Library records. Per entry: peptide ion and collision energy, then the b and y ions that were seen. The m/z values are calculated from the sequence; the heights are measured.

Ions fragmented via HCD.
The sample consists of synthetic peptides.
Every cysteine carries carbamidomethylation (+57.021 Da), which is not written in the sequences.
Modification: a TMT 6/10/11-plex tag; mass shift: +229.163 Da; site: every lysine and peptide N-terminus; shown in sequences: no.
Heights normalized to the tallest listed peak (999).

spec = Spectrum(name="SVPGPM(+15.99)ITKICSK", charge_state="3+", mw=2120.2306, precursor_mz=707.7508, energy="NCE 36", mass_to_charge=np.array([317.202, 376.276, 416.271, 463.308, 513.323, 547.344, 570.345, 597.868, 623.338, 654.410, 667.398, 693.415, 736.422, 749.957, 776.454, 804.965, 814.433, 853.491, 873.488, 903.025, 927.517, 1093.680, 1194.728, 1307.812]), abundance=np.array([658, 94, 999, 118, 24, 176, 153, 118, 270, 94, 35, 59, 200, 24, 71, 35, 24, 317, 24, 24, 12, 59, 94, 24]), annotation=["b1", "y1", "b2", "y2", "b3", "y5++", "b4", "y6++", "y3", "y7++", "b5", "b9++", "y4", "b10++", "y9++", "y10++", "b6", "y11++", "b12++", "y12++", "b7", "y5", "y6", "y7"])

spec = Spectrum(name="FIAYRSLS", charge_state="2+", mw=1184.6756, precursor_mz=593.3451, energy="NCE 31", mass_to_charge=np.array([219.134, 377.239, 440.766, 484.282, 490.323, 540.824, 561.360, 696.367, 724.423, 809.452]), abundance=np.array([140, 589, 889, 599, 400, 999, 599, 270, 330, 500]), annotation=["y2", "b1", "b5++", "b6++", "b2", "b7++", "b3", "y6", "b4", "y7"])

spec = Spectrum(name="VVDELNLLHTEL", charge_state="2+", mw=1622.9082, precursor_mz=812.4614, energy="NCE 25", mass_to_charge=np.array([261.145, 329.239, 362.192, 428.307, 499.251, 543.334, 612.335, 631.869, 672.377, 682.393, 725.419, 746.914, 785.461, 839.462, 899.504, 1012.588, 1081.589, 1125.672, 1262.731, 1295.684]), abundance=np.array([20, 60, 40, 30, 549, 130, 110, 979, 50, 889, 90, 999, 50, 30, 180, 320, 80, 789, 40, 50]), annotation=["y2", "b1", "y3", "b2", "y4", "b3", "y5", "b9++", "b4", "b10++", "y6", "b11++", "b5", "y7", "b6", "b7", "y9", "b8", "b9", "y11"])

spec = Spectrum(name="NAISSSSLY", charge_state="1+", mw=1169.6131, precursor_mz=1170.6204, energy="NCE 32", mass_to_charge=np.array([344.213, 415.250, 528.334, 615.366, 702.398, 789.430, 876.462, 989.547]), abundance=np.array([400, 999, 959, 509, 340, 410, 569, 280]), annotation=["b1", "b2", "b3", "b4", "b5", "b6", "b7", "b8"])

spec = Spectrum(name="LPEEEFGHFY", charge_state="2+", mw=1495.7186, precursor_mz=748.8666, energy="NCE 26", mass_to_charge=np.array([329.150, 343.254, 466.208, 523.230, 569.350, 584.795, 658.330, 670.298, 698.392, 799.341, 827.435, 974.503, 1031.525, 1154.479, 1168.584]), abundance=np.array([70, 160, 80, 40, 30, 999, 509, 50, 40, 10, 120, 90, 360, 80, 60]), annotation=["y2", "b1", "y3", "y4", "b3", "b8++", "b9++", "y5", "b4", "y6", "b5", "b6", "b7", "y9", "b8"])

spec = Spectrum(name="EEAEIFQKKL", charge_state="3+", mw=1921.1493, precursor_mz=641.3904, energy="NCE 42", mass_to_charge=np.array([359.213, 423.812, 487.842, 488.255, 489.360, 559.292, 561.376, 617.918, 682.439, 688.335, 717.406, 717.958, 782.479, 801.419, 846.618, 948.488, 974.676, 1076.546, 1121.745, 1234.829]), abundance=np.array([500, 80, 80, 529, 350, 340, 180, 170, 60, 999, 130, 160, 160, 400, 110, 170, 90, 120, 110, 40]), annotation=["b1", "y3++", "y4++", "b2", "y2", "b3", "y5++", "y6++", "y7++", "b4", "b8++", "y8++", "y9++", "b5", "y3", "b6", "y4", "b7", "y5", "y6"])

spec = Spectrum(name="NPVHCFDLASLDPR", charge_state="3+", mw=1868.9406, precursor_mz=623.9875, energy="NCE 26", mass_to_charge=np.array([175.119, 272.172, 339.200, 344.213, 419.216, 492.750, 500.283, 540.334, 550.263, 587.315, 606.805, 642.324, 658.352, 665.814, 677.393, 685.840, 771.436, 799.895, 837.424, 886.463, 1033.531, 1099.519, 1193.562]), abundance=np.array([30, 999, 40, 30, 80, 40, 10, 90, 270, 30, 190, 200, 40, 10, 60, 70, 30, 709, 10, 30, 30, 10, 20]), annotation=["y1", "y2", "b4++", "b1", "b5++", "b6++", "y4", "b3", "b7++", "y5", "b8++", "b9++", "y6", "y11++", "b4", "b10++", "y7", "b12++", "b5", "y8", "y9", "b7", "y10"])

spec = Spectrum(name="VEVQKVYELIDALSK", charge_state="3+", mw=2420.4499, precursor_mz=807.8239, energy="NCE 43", mass_to_charge=np.array([329.239, 376.276, 458.281, 463.308, 521.837, 571.371, 576.392, 647.429, 652.903, 685.408, 717.424, 762.456, 773.966, 830.508, 869.032, 875.540, 888.021, 923.540, 933.061, 982.595, 988.624, 1042.666, 1047.117, 1117.667, 1141.734, 1280.730, 1304.798, 1379.798]), abundance=np.array([639, 689, 999, 829, 659, 480, 280, 629, 330, 290, 729, 340, 220, 60, 10, 150, 290, 40, 10, 20, 110, 60, 20, 60, 40, 70, 20, 20]), annotation=["b1", "y1", "b2", "y2", "b5++", "b6++", "y3", "y4", "b7++", "b4", "b8++", "y5", "b9++", "b10++", "y11++", "y6", "b11++", "b12++", "y12++", "y13++", "y7", "b5", "y14++", "y8", "b6", "y9", "b7", "y10"])

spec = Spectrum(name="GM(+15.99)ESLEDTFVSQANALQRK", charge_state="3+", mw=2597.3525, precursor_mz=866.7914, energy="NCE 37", mass_to_charge=np.array([287.192, 376.276, 387.263, 422.782, 434.227, 479.803, 532.377, 563.270, 579.351, 622.867, 650.302, 660.435, 672.401, 745.936, 763.386, 773.519, 796.460, 844.557, 853.973, 892.428, 918.494, 958.600, 975.036, 1007.455, 1018.552, 1029.637, 1083.074, 1108.503, 1157.695, 1244.727, 1343.796]), abundance=np.array([333, 666, 250, 166, 83, 83, 83, 83, 166, 500, 166, 83, 333, 250, 250, 166, 999, 166, 250, 166, 83, 250, 166, 166, 250, 333, 166, 166, 166, 500, 166]), annotation=["b1", "y1", "y4++", "y5++", "b2", "y6++", "y2", "b3", "y8++", "y9++", "b4", "y3", "y10++", "y11++", "b5", "y4", "y12++", "y5", "y13++", "b6", "y14++", "y6", "y15++", "b7", "y16++", "y7", "y17++", "b8", "y8", "y9", "y10"])

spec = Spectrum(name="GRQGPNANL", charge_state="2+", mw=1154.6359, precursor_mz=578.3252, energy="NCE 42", mass_to_charge=np.array([132.102, 246.145, 287.192, 314.690, 317.182, 420.238, 443.293, 455.756, 512.778, 528.278, 571.351, 585.299, 628.373, 713.358, 839.469, 910.506, 1024.549]), abundance=np.array([79, 105, 53, 171, 26, 999, 237, 381, 828, 66, 39, 66, 66, 13, 223, 79, 39]), annotation=["y1", "y2", "b1", "b4++", "y3", "b6++", "b2", "b7++", "b8++", "y5", "b3", "y6", "b4", "y7", "b6", "b7", "b8"])

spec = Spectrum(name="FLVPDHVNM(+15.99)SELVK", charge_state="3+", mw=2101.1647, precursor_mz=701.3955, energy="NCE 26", mass_to_charge=np.array([376.276, 377.239, 469.768, 475.344, 490.323, 519.303, 533.294, 576.324, 588.428, 589.391, 649.842, 651.358, 693.358]), abundance=np.array([420, 60, 999, 320, 160, 240, 10, 350, 270, 490, 130, 70, 50]), annotation=["y1", "b1", "b6++", "y2", "b2", "b7++", "y7++", "b8++", "y3", "b3", "b9++", "y9++", "b10++"])

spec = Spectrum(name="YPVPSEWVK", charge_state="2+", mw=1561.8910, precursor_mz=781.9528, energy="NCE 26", mass_to_charge=np.array([376.276, 393.234, 475.344, 487.779, 490.286, 585.840, 589.355, 661.423, 790.466, 877.498, 902.482, 974.551, 1073.619, 1088.561, 1170.672, 1187.630]), abundance=np.array([210, 979, 80, 150, 50, 70, 380, 130, 30, 30, 80, 569, 30, 50, 999, 90]), annotation=["y1", "b1", "y2", "y6++", "b2", "y8++", "b3", "y3", "y4", "y5", "b6", "y6", "y7", "b7", "y8", "b8"])

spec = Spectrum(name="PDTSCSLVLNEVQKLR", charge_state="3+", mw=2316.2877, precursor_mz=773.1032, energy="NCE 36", mass_to_charge=np.array([175.119, 436.798, 442.250, 877.392, 938.530, 990.476, 996.043, 1015.553, 1072.095, 1089.545, 1115.673, 1202.629, 1228.757, 1327.826]), abundance=np.array([799, 400, 799, 599, 599, 999, 200, 400, 599, 599, 599, 200, 599, 200]), annotation=["y1", "y5++", "b2", "b6", "y14++", "b7", "y15++", "b14++", "b15++", "b8", "y7", "b9", "y8", "y9"])